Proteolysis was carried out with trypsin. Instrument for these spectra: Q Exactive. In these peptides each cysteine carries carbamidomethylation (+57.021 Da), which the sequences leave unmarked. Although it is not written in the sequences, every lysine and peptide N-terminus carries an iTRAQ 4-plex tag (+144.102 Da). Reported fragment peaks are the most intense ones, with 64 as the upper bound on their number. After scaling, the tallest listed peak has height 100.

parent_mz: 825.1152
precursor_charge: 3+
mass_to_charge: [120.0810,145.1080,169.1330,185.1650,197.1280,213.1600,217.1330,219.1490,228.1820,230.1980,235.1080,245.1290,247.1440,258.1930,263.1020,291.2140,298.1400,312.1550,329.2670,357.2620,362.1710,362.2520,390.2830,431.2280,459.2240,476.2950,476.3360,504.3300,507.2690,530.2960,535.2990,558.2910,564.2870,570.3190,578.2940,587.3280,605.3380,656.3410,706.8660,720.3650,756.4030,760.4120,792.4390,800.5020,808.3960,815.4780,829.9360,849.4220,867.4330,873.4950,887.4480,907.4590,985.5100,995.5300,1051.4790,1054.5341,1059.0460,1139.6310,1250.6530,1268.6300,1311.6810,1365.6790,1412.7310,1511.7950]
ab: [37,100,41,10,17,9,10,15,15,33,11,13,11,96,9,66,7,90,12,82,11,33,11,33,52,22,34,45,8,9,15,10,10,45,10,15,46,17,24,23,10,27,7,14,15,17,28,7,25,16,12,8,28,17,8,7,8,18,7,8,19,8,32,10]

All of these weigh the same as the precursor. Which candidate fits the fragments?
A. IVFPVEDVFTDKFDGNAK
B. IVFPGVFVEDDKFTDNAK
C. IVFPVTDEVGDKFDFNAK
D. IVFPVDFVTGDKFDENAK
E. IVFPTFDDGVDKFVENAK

IVFPVDFVTGDKFDENAK, listed as D. Per candidate, the matched b and y ions number 9 for A, 8 for B, 9 for C, 22 for D and 9 for E.

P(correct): 99%
Fragment ions: y1 (291.2140), y2 (362.2520), y3 (476.2950), y4 (605.3380), y5 (720.3650), y6 (867.4330), y7 (1139.6310), y7^2 (570.3190), y9 (1311.6810), y9^2 (656.3410), y10 (1412.7310), y10^2 (706.8660), y11 (1511.7950), y11^2 (756.4030), y12^2 (829.9360), y13^2 (887.4480), y15^2 (985.5100), y16^2 (1059.0460), b1 (258.1930), b2 (357.2620), b3 (504.3300), b6 (815.4780), y4-H2O (587.3280), y6-H2O (849.4220), a1 (230.1980), a2 (329.2670), a3 (476.3360), PV-CO internal (169.1330), PV internal (197.1280), FP-CO internal (217.1330), VF-CO internal (219.1490), DF-CO internal (235.1080), FP internal (245.1290), VF internal (247.1440), DF internal (263.1020), PVD internal (312.1550), VDF internal (362.1710), FPVD internal (459.2240), DKF internal (535.2990), PVDFV internal (558.2910), imm(F) (120.0810), intact tag (145.1080)